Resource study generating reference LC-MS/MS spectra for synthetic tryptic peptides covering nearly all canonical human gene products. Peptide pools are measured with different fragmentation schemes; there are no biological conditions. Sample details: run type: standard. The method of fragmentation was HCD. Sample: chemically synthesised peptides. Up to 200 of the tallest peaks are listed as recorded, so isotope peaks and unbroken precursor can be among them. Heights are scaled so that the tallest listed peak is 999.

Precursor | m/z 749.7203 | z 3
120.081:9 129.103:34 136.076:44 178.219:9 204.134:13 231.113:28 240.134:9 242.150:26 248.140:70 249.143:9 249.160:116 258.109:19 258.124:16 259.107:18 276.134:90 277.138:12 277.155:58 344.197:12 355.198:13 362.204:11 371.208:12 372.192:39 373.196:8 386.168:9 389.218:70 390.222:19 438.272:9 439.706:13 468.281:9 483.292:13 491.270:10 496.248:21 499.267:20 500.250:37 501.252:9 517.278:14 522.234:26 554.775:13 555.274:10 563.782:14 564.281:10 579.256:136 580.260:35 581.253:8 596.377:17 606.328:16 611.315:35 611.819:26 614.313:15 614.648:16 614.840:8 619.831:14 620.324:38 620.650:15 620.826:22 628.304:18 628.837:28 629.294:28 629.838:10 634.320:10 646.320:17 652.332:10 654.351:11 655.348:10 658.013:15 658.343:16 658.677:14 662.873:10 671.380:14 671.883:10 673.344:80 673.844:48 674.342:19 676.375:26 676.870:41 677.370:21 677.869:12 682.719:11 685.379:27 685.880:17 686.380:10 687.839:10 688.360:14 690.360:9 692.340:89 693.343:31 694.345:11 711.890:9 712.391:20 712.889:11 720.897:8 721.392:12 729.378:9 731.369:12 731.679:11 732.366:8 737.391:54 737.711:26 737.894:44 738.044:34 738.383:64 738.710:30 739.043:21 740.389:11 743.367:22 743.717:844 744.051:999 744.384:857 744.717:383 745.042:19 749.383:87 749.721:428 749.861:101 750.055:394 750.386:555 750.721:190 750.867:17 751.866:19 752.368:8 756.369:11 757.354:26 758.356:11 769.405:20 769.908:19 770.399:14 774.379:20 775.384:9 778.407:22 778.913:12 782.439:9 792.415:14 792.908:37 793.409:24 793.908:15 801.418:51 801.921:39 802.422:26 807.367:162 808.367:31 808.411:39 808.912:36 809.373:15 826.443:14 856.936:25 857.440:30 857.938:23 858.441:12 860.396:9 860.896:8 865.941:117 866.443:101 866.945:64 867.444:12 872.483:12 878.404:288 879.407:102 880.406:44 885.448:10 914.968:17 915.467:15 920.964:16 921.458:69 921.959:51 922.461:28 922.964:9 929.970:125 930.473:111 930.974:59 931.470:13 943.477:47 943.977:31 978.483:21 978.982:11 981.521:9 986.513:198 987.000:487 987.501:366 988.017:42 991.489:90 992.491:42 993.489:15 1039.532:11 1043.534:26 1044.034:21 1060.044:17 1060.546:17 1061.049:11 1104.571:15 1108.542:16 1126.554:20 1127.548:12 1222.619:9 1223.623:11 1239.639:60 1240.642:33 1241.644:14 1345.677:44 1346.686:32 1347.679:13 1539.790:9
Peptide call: QFLQEQKPGSLIADIGC[Carbamidomethyl]GTGK (very strong)
Modifications: carbamidomethylation on C17; Precursor mass error: +1.1 ppm; Matched intensity: 79%; Bond coverage: 16 of 20; Observed mass: 2246.139 Da; Order taken from the database: P8-S10, G18-T19, G20-K21
What each peak is:
| m/z | ion |
|---|---|
| 120.081 | imm. F |
| 129.103 | y1-18 |
| 204.134 | y2 |
| 242.150 | int(LQ) |
| 248.140 | a2 |
| 249.143 | a2 13C |
| 258.109 | int(QE) |
| 258.124 | b2-18 |
| 259.107 | b2-17 |
| 276.134 | b2 |
| 277.138 | b2 13C |
| 344.197 | y4-18 |
| 355.198 | int(PGSL) |
| 362.204 | y4 |
| 371.208 | b3-18 |
| 372.192 | b3-17 |
| 373.196 | b3-17 13C |
| 386.168 | int(QEQ) |
| 389.218 | b3 |
| 390.222 | b3 13C |
| 439.706 | y9^2 |
| 468.281 | int(PGSLI) |
| 496.248 | y10^2 |
| 499.267 | b4-18 |
| 500.250 | b4-17 |
| 501.252 | b4-17 13C |
| 517.278 | b4 |
| 522.234 | y5 |
| 563.782 | b10-17^2 |
| 564.281 | b10-17^2 13C |
| 579.256 | y6 |
| 580.260 | y6 13C |
| 619.831 | b11-18^2 |
| 620.324 | b11-17^2 |
| 620.826 | b11-17^2 13C |
| 628.304 | b5-18 |
| 628.837 | b11^2 |
| 629.294 | b5-17 |
| 646.320 | b5 |
| 658.013 | y19^3 |
| 658.343 | y19^3 13C |
| 658.677 | y19^3 13C2 |
| 673.344 | y14^2 |
| 673.844 | y14^2 13C |
| 674.342 | y14^2 13C2 |
| 676.375 | b12-18^2 |
| 676.870 | b12-17^2 |
| 677.370 | b12-17^2 13C |
| 677.869 | b12-17^2 13C2 |
| 685.379 | b12^2 |
| 685.880 | b12^2 13C |
| 686.380 | b12^2 13C2 |
| 692.340 | y7 |
| 693.343 | y7 13C |
| 694.345 | y7 13C2 |
| 711.890 | b13-18^2 |
| 720.897 | b13^2 |
| 721.392 | b13^2 13C |
| 737.391 | y15^2 |
| 737.894 | y15^2 13C |
| 743.717 | precursor-18^3 |
| 744.051 | precursor-18^3 13C |
| 744.384 | precursor-18^3 13C2 |
| 744.717 | precursor-18^3 13C3 |
| 749.721 | precursor^3 |
| 750.055 | precursor^3 13C |
| 750.386 | precursor^3 13C2 |
| 750.721 | precursor^3 13C3 |
| 756.369 | b6-18 |
| 757.354 | b6-17 |
| 758.356 | b6-17 13C |
| 769.405 | b14-18^2 |
| 769.908 | b14-18^2 13C |
| 774.379 | b6 |
| 775.384 | b6 13C |
| 778.407 | b14^2 |
| 778.913 | b14^2 13C |
| 792.415 | y16-18^2 |
| 792.908 | y16-17^2 |
| 793.409 | y16-17^2 13C |
| 793.908 | y16-17^2 13C2 |
| 801.418 | y16^2 |
| 801.921 | y16^2 13C |
| 802.422 | y16^2 13C2 |
| 807.367 | y8 |
| 808.367 | y8 13C |
| 809.373 | y8 13C2 |
| 826.443 | b15-17^2 |
| 856.936 | y17-18^2 |
| 857.440 | y17-18^2 13C |
| 857.938 | y17-18^2 13C2 |
| 858.441 | y17-18^2 13C3 |
| 860.396 | y9-18 |
| 865.941 | y17^2 |
| 866.443 | y17^2 13C |
| 866.945 | y17^2 13C2 |
| 867.444 | y17^2 13C3 |
| 878.404 | y9 |
| 879.407 | y9 13C |
| 880.406 | y9 13C2 |
| 885.448 | b7-17 |
| 920.964 | y18-18^2 |
| 921.458 | y18-17^2 |
| 921.959 | y18-17^2 13C |
| 922.461 | y18-17^2 13C2 |
| 922.964 | y18-17^2 13C3 |
| 929.970 | y18^2 |
| 930.473 | y18^2 13C |
| 930.974 | y18^2 13C2 |
| 931.470 | y18^2 13C3 |
| 943.477 | b17^2 |
| 943.977 | b17^2 13C |
| 981.521 | b8-18 |
| 986.513 | y19^2 |
| 991.489 | y10 |
| 992.491 | y10 13C |
| 993.489 | y10 13C2 |
| 1060.044 | y20^2 |
| 1060.546 | y20^2 13C |
| 1061.049 | y20^2 13C2 |
| 1104.571 | y11 |
| 1126.554 | b10-17 |
| 1127.548 | b10-17 13C |
| 1239.639 | b11-17 |
| 1240.642 | b11-17 13C |
| 1241.644 | b11-17 13C2 |
| 1345.677 | y14 |
| 1346.686 | y14 13C |
| 1347.679 | y14 13C2 |